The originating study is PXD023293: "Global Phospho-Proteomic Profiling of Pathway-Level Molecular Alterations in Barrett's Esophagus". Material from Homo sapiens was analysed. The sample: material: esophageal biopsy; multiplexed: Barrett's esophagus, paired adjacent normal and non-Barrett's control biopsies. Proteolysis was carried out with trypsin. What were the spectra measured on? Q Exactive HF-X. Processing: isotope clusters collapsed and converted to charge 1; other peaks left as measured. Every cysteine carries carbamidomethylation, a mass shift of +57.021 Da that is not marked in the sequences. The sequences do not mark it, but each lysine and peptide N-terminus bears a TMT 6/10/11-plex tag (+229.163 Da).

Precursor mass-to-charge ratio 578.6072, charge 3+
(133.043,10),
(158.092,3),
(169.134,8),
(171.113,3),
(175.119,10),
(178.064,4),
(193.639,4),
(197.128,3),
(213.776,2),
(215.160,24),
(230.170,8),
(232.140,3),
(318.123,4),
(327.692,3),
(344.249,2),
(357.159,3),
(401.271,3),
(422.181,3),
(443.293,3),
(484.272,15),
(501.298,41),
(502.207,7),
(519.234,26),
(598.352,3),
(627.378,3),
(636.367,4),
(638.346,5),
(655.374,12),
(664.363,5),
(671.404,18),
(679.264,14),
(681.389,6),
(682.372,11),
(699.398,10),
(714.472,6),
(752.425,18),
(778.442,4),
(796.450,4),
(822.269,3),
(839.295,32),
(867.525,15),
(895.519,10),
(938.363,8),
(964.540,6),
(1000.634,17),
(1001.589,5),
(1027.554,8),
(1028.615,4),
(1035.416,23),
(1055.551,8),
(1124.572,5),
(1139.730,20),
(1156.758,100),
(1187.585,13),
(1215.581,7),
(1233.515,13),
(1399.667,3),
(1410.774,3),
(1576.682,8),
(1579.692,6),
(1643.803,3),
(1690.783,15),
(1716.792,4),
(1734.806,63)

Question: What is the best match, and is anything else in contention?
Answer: RDPTPVCCPSCR
Reliability: confident

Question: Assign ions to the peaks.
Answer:
175.12,y1
422.18,y3
519.23,y4
679.26,y5
839.30,y6
938.36,y7
1035.42,y8
1233.52,y10
193.64,b1²⁺
501.30,b2
598.35,b3
699.40,b4
796.45,b5
895.52,b6
1055.55,b7
1215.58,b8
1399.67,b10
158.09,y1-NH3
318.12,y2-NH3
502.21,y4-NH3
822.27,y6-NH3
484.27,b2-NH3
681.39,b4-H2O
682.37,b4-NH3
778.44,b5-H2O
671.40,a4
867.53,a6
1027.55,a7
1187.59,a8
357.16,int PVC
133.04,Imm-C(cam)
230.17,intact tag

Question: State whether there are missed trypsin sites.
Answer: The enzyme failed to cut after R1, giving a count of 1.

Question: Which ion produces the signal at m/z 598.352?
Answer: m/z 598.352 is identified as b3, representing the first 3 residues (RDP), charge 1+.